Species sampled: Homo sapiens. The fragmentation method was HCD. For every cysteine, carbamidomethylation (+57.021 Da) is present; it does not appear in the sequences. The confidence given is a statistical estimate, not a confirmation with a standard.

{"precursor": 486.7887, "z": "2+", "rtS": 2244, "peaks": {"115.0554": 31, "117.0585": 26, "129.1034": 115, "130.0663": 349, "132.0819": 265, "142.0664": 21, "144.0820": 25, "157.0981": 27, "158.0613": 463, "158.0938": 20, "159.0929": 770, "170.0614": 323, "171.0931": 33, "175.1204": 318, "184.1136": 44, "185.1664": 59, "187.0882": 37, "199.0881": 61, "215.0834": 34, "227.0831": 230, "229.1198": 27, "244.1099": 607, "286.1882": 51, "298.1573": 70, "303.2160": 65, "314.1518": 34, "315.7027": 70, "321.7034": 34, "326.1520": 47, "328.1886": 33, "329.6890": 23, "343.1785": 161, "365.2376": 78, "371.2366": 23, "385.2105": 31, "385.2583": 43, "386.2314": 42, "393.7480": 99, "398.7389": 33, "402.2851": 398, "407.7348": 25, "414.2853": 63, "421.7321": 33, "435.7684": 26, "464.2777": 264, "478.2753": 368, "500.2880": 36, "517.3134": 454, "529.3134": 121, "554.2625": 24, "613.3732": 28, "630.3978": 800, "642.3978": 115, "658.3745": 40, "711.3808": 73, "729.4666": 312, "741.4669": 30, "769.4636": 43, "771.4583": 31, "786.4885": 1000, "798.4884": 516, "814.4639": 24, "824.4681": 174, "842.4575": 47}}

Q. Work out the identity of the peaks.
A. 175.1204: y1; 303.2160: y2; 402.2851: y3; 517.3134: y4; 630.3978: y5; 315.7027: y5^2+; 729.4666: y6; 365.2376: y6^2+; 786.4885: y7; 393.7480: y7^2+; 244.1099: b2; 343.1785: b3; 158.0938: y1-NH3; 286.1882: y2-NH3; 385.2583: y3-NH3; 500.2880: y4-NH3; 613.3732: y5-NH3; 769.4636: y7-NH3; 478.2753: parent-NH3^2+; 129.1034: internal GV-CO; 157.0981: internal GV; 229.1198: internal ID; 328.1886: internal VID; 385.2105: internal GVID; 159.0929: imm W

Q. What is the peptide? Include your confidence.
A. {"WGVIDVKR": "99%"}

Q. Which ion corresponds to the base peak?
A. m/z 786.4885 represents y7, namely the last 7 residues (GVIDVKR), charge 1+.

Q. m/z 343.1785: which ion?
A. Assignment for m/z 343.1785: b3, i.e. the first 3 residues (WGV), charge 1+.